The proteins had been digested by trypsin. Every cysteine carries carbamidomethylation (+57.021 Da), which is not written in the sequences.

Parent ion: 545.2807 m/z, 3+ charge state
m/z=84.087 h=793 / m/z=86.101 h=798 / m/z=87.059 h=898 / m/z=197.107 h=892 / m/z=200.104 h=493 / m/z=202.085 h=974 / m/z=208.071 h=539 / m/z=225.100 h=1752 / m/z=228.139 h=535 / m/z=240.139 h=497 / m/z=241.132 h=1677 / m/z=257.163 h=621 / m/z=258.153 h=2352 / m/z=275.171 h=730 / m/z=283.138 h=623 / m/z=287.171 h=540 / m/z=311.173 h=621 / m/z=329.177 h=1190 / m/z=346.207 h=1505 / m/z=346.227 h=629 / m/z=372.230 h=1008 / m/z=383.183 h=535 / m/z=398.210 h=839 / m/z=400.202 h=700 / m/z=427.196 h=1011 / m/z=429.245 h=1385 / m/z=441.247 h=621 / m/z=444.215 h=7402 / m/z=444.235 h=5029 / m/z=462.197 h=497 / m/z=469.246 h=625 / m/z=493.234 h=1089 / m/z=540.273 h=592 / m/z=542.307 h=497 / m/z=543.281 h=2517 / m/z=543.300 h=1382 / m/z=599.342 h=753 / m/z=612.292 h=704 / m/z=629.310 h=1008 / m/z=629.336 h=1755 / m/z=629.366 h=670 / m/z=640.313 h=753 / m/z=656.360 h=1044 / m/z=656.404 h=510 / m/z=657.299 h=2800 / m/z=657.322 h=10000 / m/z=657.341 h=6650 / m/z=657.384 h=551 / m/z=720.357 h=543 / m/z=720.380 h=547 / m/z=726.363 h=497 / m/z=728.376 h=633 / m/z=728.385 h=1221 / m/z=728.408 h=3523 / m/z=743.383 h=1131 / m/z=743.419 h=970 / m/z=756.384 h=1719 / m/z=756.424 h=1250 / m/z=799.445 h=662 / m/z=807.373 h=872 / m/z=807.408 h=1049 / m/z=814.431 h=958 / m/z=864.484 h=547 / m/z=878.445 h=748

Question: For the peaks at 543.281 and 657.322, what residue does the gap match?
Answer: The distance between the peaks is 114.041, which fits the residue mass of asparagine (N), 114.043.

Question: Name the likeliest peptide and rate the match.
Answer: TRADVNVASGGLM[+15.9949]AQK, confident

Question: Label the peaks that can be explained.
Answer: 240.139 = b2-H2O, 241.132 = b2-NH3, 258.153 = b2, 275.171 = y2, 329.177 = y3-NH3, 346.207 = y3, 427.196 = b4-NH3, 429.245 = y4-CH4SO, 444.215 = b4, 493.234 = y4, 543.281 = b5, 629.336 = a6, 640.313 = b6-NH3, 657.322 = b6, 720.380 = y7, 756.384 = b7, 807.408 = y8, 814.431 = y9-CH4SO, 878.445 = y9